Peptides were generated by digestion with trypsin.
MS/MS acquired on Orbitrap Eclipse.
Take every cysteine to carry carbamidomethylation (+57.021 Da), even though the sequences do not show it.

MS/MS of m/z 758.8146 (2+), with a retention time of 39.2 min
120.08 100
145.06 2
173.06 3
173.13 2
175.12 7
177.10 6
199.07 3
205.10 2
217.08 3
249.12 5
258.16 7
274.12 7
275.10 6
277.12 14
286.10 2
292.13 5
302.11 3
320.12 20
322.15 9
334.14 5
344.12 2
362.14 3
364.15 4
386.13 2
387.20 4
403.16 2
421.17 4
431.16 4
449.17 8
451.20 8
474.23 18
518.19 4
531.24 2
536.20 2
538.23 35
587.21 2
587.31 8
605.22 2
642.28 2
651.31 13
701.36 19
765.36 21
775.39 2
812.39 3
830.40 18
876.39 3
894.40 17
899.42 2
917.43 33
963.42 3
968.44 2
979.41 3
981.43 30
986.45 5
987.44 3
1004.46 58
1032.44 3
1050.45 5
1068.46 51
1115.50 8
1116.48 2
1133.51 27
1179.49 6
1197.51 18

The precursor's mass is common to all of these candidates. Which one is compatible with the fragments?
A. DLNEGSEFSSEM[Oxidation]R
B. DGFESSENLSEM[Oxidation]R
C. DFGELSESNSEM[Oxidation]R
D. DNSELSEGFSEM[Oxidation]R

The answer is B. Match counts for b and y ions: 5 for A, 15 for B, 9 for C and 5 for D.

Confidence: 0.99
Identified fragments: [(175.12, "y1"), (322.15, "y2"), (451.20, "y3"), (538.23, "y4"), (651.31, "y5"), (765.36, "y6"), (894.40, "y7"), (981.43, "y8"), (1068.46, "y9"), (1197.51, "y10"), (173.06, "b2"), (320.12, "b3"), (449.17, "b4"), (536.20, "b5"), (979.41, "b9"), (258.16, "y2-CH4SO"), (387.20, "y3-CH4SO"), (474.23, "y4-CH4SO"), (587.31, "y5-CH4SO"), (701.36, "y6-CH4SO"), (830.40, "y7-CH4SO"), (876.39, "y7-H2O"), (917.43, "y8-CH4SO"), (963.42, "y8-H2O"), (1004.46, "y9-CH4SO"), (1050.45, "y9-H2O"), (1133.51, "y10-CH4SO"), (1179.49, "y10-H2O"), (302.11, "b3-H2O"), (431.16, "b4-H2O"), (518.19, "b5-H2O"), (605.22, "b6-H2O"), (145.06, "a2"), (292.13, "a3"), (421.17, "a4"), (177.10, "GF-CO internal"), (199.07, "ES-H2O internal"), (205.10, "GF internal"), (217.08, "ES internal"), (249.12, "FE-CO internal"), (277.12, "FE internal"), (334.14, "GFE internal"), (364.15, "FES internal"), (120.08, "immonium F")]